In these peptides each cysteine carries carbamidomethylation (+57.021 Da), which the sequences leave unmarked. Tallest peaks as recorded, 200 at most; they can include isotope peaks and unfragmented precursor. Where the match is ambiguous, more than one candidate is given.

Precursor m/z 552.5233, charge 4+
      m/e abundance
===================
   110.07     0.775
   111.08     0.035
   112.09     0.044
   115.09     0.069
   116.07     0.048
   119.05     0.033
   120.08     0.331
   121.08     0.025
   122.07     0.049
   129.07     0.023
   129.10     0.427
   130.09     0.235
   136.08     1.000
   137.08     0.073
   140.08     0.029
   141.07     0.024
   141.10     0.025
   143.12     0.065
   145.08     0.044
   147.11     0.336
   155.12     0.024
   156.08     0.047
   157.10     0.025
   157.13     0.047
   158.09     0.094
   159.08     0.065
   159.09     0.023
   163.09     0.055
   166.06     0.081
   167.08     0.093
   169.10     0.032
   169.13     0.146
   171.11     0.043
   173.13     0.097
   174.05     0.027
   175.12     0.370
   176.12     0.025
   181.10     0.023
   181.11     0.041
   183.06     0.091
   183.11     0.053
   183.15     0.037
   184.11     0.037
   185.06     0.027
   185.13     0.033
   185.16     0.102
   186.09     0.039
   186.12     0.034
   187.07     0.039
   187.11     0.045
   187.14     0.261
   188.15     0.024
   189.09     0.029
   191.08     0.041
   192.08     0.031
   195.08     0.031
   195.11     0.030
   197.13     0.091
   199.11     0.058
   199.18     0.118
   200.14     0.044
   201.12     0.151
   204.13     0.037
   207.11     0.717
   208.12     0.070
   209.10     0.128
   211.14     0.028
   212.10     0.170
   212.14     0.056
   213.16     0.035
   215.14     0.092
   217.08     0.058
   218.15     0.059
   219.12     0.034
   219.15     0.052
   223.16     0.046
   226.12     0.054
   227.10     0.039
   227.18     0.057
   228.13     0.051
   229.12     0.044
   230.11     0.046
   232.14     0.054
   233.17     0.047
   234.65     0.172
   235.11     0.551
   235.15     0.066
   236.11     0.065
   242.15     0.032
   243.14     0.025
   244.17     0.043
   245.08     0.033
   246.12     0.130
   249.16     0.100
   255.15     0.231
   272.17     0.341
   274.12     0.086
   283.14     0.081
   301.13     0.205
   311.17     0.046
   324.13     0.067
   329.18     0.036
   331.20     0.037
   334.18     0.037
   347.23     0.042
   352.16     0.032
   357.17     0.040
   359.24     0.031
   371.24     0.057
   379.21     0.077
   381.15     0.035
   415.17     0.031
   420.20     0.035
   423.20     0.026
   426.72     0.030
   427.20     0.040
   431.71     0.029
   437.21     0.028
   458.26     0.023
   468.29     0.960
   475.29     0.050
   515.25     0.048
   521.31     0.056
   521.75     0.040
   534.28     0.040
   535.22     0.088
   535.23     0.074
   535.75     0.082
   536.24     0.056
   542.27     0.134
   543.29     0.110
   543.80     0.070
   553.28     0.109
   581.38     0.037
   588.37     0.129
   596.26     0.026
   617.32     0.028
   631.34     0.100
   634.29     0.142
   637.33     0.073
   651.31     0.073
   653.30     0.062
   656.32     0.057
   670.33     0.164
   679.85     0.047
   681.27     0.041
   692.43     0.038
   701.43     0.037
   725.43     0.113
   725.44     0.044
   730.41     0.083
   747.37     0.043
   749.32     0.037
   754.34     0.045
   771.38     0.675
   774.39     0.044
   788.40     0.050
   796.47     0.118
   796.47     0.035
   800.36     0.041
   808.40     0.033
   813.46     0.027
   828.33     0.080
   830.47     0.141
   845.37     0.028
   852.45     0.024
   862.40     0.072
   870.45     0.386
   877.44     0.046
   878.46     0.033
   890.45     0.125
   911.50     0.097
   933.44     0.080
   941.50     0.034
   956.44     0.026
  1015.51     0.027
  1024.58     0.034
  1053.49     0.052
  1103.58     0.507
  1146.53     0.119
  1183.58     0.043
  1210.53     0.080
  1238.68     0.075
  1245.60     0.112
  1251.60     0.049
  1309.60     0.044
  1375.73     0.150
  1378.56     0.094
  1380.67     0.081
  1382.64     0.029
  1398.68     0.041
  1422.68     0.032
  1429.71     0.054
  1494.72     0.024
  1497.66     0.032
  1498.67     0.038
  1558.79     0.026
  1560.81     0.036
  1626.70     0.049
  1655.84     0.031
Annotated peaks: imm Y = 136.08; y4 = 468.29; imm H = 110.07; y1 = 175.12; y2 = 272.17; imm F = 120.08; y2-NH3 = 255.15; b2 = 301.13; y4 2+ = 234.65; int EHFK = 542.27; y1-NH3 = 158.09; imm Y isotope = 137.08; y3 = 371.24; b8 = 1053.49; b13 = 1626.70; b10 = 1251.60; imm R-NH3 = 112.09; b5 = 681.27; int PPTM = 427.20; b12 isotope = 1498.67; y5 = 581.38; imm H isotope = 111.08; int HNE = 381.15; y3 2+ = 186.12; b12 = 1497.66; b3 = 415.17; b11 = 1382.64; y11-H2O 2+ = 617.32; b7 = 956.44; imm F isotope = 121.08; y1 isotope = 176.12
Putative peptide: YHNEHFKPPTMDELPVPR (0.99)
Modified residues: none; Chemical formula: C100H147N27O28S; Theoretical neutral mass: 2206.0630 Da; Error: +0.5 ppm; Matched intensity: 29%; Backbone bonds with an ion: 13 of 17; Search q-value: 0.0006; From protein: SFRICE_009838 (LOC126912939, A0A2H1VS98); Organism: Spodoptera frugiperda; Measured neutral mass: 2206.064 Da

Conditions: The study's record names Spodoptera frugiperda and Trichoplusia ni. Recorded for this sample: strain: Sf21; material: cells; extract: tryptic peptides, high pH reversed-phase prefractionated; method: MaxQuant Andromeda peak list, HCD FTMS. Enzyme: trypsin. Fragment peaks have been charge-reduced to 1+ wherever their charge could be determined.